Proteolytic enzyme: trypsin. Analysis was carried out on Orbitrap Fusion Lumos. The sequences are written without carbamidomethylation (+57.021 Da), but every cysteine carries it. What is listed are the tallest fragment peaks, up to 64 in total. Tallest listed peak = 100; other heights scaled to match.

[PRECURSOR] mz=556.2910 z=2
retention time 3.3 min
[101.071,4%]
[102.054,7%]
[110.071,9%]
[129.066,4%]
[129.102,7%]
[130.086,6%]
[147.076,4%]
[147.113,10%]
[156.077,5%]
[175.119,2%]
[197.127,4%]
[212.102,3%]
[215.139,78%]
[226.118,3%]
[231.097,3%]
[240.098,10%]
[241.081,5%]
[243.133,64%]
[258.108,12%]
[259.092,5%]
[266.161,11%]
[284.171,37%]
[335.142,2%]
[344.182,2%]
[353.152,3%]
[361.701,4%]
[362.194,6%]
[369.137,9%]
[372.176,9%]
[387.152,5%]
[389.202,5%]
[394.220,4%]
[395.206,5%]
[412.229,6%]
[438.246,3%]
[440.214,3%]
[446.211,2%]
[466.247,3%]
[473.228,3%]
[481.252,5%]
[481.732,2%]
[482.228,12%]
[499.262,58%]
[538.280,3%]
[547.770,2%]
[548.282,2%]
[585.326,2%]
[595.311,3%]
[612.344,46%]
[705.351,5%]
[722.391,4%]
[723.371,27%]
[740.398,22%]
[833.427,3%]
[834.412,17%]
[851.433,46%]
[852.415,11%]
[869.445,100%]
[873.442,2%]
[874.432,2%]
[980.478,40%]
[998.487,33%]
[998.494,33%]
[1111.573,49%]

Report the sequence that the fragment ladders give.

For the precursor at m/z 556.2910 in charge state 2+, the neutral mass is 1110.567 Da.

y ladder as read from the C-terminus, with water plus a proton (19.018) as the base:
y1 147.113: +128.095 = K
y2 284.171: +137.058 = H
y3 412.229: +128.058 = Q
y4 499.262: +87.033 = S
y5 612.344: +113.082 = L/I
y6 740.398: +128.054 = Q
y7 869.445: +129.047 = E
y8 998.487: +129.042 = E
Delta mass, final y ion to intact peptide (MH+): 113.09 = L/I

b ions: N-terminus first, starting mass one proton (1.007):
b2 243.133: +242.126 = perhaps E + L/I, or K + N (order unknown)
b3 372.176: +129.043 = E

Spectrum assigned to LEEQISQHK (calc. 1110.567 Da). The ladders do not distinguish L from I.

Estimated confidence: 99%
Ion assignments: 101.071 (Q immonium); 102.054 (E immonium); 110.071 (H immonium); 129.102 (y1-H2O); 130.086 (y1-NH3); 147.113 (y1); 215.139 (a2); 231.097 (internal EE-CO); 240.098 (internal EQ-H2O); 241.081 (internal EE-H2O); 243.133 (b2); 258.108 (internal EQ); 259.092 (internal EE); 266.161 (y2-H2O); 284.171 (y2); 344.182 (a3); 361.701 (y6-H2O++); 362.194 (y6-NH3++); 369.137 (internal EEQ-H2O); 372.176 (b3); 387.152 (internal EEQ); 394.220 (y3-H2O); 395.206 (y3-NH3); 412.229 (y3); 481.252 (y4-H2O); 482.228 (b4-H2O); 499.262 (y4); 595.311 (b5-H2O); 612.344 (y5); 722.391 (y6-H2O); 723.371 (y6-NH3); 740.398 (y6); 851.433 (y7-H2O); 852.415 (y7-NH3); 869.445 (y7); 980.478 (y8-H2O); 998.487 (y8); 1111.573 (p)